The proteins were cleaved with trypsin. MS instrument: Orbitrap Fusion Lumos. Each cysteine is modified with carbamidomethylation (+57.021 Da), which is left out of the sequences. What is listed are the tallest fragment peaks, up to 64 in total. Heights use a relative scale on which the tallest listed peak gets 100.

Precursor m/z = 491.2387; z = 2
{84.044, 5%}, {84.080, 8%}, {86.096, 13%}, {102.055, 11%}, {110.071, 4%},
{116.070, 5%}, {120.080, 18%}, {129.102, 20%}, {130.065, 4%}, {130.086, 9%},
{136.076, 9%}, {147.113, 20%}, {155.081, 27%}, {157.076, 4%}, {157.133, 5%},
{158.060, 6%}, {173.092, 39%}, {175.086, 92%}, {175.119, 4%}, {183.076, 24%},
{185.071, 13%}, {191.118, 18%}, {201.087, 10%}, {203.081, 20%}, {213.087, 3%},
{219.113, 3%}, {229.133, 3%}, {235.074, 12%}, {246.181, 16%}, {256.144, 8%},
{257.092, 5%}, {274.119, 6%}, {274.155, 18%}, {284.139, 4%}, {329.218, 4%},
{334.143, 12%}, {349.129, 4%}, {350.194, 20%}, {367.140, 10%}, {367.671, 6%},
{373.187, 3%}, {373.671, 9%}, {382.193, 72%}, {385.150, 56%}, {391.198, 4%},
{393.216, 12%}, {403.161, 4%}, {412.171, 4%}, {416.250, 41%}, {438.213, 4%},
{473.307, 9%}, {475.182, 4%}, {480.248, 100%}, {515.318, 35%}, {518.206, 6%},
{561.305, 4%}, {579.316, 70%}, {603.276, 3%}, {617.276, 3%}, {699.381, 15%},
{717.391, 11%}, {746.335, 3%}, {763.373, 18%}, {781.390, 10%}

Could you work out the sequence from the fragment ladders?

The precursor at m/z 491.2387, charge 2+, has a neutral mass of 980.463 Da.

The y ions, taken from the C-terminus, build up from water plus a proton (19.018):
y1 147.113: +128.095 = K
y2 246.181: +99.068 = V
y3 393.216: +147.035 = M(+15.99)
y4 480.248: +87.032 = S
y5 579.316: +99.068 = V
y 781.390: +202.074 = a gap consistent with A + M, or D + S
Last y ion to MH+: 200.08 = a gap consistent with A + E

b ladder from the N-terminus, baseline proton = 1.007:
b2 201.087: +200.080 = a gap consistent with A + E
b 403.161: +202.074 = a gap consistent with A + M, or D + S

Sequence with mass gaps: [200.080 Da][202.074 Da]VSM(ox)VK.

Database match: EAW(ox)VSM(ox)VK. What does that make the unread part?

EA weighs 200.080, for the gap of 200.080.
W(ox) weighs 202.074, for the gap of 202.074.
The peptide's calculated mass is 980.464 Da.

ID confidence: highly likely, 90%
Annotated peaks: E-H2O immonium (84.044) | K-NH3 immonium (84.080) | a1 (102.055) | y1-H2O (129.102) | y1-NH3 (130.086) | y1 (147.113) | a2 (173.092) | b2-H2O (183.076) | b2 (201.087) | internal SM(ox) (235.074) | y2 (246.181) | internal AW(ox) (274.119) | y3-CH4SO (329.218) | internal VSM(ox) (334.143) | internal AW(ox)V (373.187) | y6-H2O^2+ (382.193) | b3-H2O (385.150) | y6^2+ (391.198) | y3 (393.216) | b3 (403.161) | y4-CH4SO (416.250) | y4 (480.248) | y5-CH4SO (515.318) | y5-H2O (561.305) | y5 (579.316) | y6-CH4SO (717.391) | y6-H2O (763.373) | y6 (781.390)